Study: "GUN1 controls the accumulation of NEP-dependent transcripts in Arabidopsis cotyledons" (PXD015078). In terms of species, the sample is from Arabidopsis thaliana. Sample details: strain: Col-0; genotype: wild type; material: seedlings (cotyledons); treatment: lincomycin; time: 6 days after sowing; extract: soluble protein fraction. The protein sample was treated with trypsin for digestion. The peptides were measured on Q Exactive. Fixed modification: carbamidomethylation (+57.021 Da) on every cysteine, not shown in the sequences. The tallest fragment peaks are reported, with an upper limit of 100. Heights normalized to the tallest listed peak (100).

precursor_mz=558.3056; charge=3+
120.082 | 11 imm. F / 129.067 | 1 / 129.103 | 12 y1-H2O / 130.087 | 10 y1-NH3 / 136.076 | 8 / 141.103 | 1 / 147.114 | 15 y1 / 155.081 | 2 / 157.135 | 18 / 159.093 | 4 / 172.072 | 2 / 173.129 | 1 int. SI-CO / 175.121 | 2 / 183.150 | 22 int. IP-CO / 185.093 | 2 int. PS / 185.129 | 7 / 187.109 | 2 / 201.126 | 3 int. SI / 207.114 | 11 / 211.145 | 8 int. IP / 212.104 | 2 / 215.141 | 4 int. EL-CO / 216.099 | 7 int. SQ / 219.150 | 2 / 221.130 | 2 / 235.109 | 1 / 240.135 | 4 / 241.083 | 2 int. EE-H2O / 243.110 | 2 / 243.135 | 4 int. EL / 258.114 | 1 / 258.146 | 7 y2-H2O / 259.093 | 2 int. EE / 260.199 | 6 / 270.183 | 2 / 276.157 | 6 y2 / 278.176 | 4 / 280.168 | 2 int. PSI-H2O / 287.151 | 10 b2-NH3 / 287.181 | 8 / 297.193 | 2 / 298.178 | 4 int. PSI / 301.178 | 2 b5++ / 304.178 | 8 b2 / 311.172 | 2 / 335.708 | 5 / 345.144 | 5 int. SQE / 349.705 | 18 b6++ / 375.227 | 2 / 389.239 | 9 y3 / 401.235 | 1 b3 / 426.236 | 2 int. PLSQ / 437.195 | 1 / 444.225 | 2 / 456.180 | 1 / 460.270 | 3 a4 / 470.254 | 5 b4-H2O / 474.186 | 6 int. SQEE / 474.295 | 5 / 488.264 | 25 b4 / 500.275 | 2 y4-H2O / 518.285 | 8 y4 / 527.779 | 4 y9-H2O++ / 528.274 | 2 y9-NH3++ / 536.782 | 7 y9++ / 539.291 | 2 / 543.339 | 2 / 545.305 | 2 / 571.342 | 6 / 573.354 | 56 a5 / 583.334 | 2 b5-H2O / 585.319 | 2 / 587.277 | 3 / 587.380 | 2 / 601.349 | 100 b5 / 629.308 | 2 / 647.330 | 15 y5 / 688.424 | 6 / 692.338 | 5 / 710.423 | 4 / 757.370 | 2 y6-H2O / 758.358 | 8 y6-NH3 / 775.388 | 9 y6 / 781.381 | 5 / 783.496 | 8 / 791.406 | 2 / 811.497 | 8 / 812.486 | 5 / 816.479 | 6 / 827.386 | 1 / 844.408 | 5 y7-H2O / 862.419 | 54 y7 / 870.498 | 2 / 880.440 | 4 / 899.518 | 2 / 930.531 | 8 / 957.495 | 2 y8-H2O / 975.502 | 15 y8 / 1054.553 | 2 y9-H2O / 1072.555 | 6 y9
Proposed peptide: FRPSIPLSQEELEK
Match confidence: almost certain, 99%
Chemical formula: C75H121N19O24 | Calculated mass: 1671.8832 Da | Explained intensity: 72% | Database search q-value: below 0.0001 | Measured neutral mass: 1671.895 Da | Residues whose order the peaks leave open: F1-R2